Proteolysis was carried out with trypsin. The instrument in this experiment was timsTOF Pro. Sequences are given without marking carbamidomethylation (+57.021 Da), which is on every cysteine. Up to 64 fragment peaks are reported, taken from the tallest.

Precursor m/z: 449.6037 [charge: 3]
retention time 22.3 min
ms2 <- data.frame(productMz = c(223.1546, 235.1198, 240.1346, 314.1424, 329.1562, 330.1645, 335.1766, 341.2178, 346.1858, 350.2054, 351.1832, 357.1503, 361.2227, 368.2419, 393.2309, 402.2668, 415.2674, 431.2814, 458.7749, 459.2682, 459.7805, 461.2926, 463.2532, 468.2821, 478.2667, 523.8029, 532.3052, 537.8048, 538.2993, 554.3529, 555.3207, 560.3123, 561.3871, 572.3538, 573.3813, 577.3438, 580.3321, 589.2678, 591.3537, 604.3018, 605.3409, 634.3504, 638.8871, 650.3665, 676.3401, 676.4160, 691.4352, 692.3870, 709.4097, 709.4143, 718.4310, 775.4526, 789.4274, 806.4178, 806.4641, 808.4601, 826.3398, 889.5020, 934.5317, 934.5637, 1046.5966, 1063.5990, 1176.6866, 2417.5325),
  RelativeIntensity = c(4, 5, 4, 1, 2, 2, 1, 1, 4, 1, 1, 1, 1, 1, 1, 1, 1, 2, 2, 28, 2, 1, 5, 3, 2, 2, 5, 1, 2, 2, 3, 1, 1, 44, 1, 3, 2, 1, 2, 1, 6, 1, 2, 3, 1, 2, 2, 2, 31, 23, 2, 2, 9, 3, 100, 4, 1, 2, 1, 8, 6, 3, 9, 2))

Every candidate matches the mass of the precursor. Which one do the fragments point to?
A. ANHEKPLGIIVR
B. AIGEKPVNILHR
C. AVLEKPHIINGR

AVLEKPHIINGR (C). Per candidate, the matched b and y ions number 0 for A, 0 for B and 10 for C.

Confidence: 0.99
Identified fragments: y3 +NGR (346.1858), y4 +I (459.2682), y5 +I (572.3538), y6 +H (709.4097), y7 +P (806.4641), y8 +K (934.5637), y9 +E (1063.5990), y9++ (532.3052), y10 +L (1176.6866), b7 (775.4526), y3-NH3 (329.1562), y5-NH3 (555.3207), y6-NH3 (692.3870), y7-NH3 (789.4274), y10-NH3++ (580.3321), int(PH) (235.1198), int(IIN) (341.2178), int(LEKP) (468.2821)